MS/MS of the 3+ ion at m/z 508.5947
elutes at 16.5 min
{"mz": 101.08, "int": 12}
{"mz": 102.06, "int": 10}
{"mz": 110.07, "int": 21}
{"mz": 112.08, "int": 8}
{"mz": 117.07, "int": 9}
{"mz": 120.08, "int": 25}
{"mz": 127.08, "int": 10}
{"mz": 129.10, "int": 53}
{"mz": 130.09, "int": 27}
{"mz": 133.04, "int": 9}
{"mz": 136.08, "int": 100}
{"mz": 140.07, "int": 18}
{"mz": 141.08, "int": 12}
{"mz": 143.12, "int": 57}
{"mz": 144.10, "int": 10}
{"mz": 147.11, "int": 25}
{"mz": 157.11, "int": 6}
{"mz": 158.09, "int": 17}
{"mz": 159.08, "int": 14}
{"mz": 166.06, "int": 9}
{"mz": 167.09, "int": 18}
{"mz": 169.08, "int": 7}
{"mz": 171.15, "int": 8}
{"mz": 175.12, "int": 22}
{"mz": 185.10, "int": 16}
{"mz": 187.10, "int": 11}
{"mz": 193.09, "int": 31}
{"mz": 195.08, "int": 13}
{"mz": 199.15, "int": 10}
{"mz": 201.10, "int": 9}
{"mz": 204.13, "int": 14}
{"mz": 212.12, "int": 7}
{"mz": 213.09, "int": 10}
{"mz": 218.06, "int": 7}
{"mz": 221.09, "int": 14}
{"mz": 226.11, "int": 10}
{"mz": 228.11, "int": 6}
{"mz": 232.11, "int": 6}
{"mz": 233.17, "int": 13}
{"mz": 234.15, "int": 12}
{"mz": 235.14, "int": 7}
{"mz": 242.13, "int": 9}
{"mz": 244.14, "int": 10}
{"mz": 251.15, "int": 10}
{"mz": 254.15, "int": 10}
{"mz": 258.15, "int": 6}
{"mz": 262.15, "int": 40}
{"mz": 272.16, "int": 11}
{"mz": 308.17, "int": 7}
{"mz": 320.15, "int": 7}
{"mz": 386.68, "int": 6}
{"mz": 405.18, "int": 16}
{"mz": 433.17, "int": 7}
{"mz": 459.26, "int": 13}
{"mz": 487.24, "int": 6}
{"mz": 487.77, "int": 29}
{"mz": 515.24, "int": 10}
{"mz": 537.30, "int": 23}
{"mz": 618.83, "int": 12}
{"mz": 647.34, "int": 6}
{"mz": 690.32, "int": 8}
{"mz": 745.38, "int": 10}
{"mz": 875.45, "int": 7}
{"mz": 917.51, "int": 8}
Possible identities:
1. ETGYVVE[Carbamidomethyl]RPSTTK (65%)
2. something else (35%)
Measured neutral mass: 1522.762 Da
Peak labels: 102.06 = a1; 129.10 = y1-H2O; 130.09 = y1-NH3; 136.08 = immonium Y; 147.11 = y1; 213.09 = b2-H2O; 258.15 = y5-H2O^2+; 433.17 = b4-H2O; 487.24 = b8-H2O^2+; 487.77 = y8^2+; 537.30 = y9^2+; 618.83 = y10^2+; 647.34 = y11^2+; 875.45 = y7

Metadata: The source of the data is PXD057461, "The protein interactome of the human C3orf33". The sample is from Homo sapiens. Sample details: strain: U2OS; material: cells; genotype: stable expression of 3xFlag-tagged C3orf33; treatment: anti-Flag affinity purification; medium: DMEM high glucose with 10% FBS; extract: anti-Flag bead eluate (3xFlag peptide competition). Proteolysis was carried out with trypsin. Data acquired on Q Exactive.